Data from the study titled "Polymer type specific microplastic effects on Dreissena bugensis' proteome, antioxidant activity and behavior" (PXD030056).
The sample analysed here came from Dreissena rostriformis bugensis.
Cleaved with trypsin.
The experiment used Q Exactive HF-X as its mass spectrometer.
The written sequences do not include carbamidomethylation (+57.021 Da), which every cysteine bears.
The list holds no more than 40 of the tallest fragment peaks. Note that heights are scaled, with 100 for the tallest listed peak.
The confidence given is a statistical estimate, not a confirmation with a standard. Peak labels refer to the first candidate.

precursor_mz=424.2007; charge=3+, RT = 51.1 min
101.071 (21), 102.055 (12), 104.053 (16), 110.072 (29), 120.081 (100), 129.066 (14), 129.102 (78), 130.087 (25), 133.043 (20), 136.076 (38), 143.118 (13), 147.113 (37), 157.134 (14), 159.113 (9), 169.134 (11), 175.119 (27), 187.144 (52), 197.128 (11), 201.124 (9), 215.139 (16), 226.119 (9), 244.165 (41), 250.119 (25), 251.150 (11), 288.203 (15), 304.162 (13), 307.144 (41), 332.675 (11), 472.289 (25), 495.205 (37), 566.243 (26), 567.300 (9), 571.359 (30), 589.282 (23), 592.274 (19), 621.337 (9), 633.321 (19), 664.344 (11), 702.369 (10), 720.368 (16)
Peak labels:
* 147.113 = y1 +K
* 307.144 = y2 +C
* 495.205 = y4 +GM
* 566.243 = y5 +A
* 592.274 = b5
* 129.102 = y1-H2O
* 130.087 = y1-NH3
* 104.053 = immonium M
* 120.081 = immonium F
* 133.043 = immonium C(cam)
Putative IDs:
1. FDKSNIAGMCK 99%
Modified residues: only the fixed ones | Precursor error: -3.4 ppm | Intensity explained: 42% | Bond coverage: 5 of 10 | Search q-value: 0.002